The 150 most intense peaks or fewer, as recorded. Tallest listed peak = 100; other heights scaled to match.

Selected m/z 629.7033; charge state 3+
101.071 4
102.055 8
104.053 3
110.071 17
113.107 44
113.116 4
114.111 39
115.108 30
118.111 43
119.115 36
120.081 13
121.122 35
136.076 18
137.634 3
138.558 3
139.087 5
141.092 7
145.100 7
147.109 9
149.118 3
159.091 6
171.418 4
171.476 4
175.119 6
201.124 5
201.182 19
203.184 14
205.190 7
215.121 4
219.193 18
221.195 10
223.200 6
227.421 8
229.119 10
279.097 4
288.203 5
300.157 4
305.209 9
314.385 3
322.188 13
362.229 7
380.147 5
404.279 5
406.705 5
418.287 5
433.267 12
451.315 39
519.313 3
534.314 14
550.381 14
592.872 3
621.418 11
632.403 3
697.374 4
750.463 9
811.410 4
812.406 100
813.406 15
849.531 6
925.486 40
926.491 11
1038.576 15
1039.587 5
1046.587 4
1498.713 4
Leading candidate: (itraq8)-GATYN(deam)IIVEAVK(itraq8) (confident)
Mods: an iTRAQ 8-plex tag on the N-terminus, deamidation on N5 and an iTRAQ 8-plex tag on K12
Theoretical neutral mass: 1886.0974 Da
Matched intensity: 69%
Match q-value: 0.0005
Protein match: Fibronectin (FN1, A0A8C2PDG4)
Species: Capra hircus
Stretches of unproven order: none
Ions assigned:
mz,ion
102.055,immonium E
113.107,reporter ion
113.116,reporter ion
114.111,reporter ion
115.108,reporter ion
118.111,reporter ion
119.115,reporter ion
121.122,reporter ion
136.076,immonium Y
279.097,internal YN(deam)
305.209,intact tag
362.229,b1
433.267,b2
451.315,y1
534.314,b3
550.381,y2
621.418,y3
697.374,b4
750.463,y4
812.406,b5
813.406,b5 iso1
849.531,y5
925.486,b6
926.491,b6 iso1
1038.576,b7
1039.587,b7 iso1

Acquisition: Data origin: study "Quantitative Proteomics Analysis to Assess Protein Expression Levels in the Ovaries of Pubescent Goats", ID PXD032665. Taxon: Capra hircus. Recorded for this sample: strain: Anhui white goat; material: ovary; itraq mix: prepubertal and pubertal ovaries. For digestion, trypsin was used. The mass spectrometer was Q Exactive HF.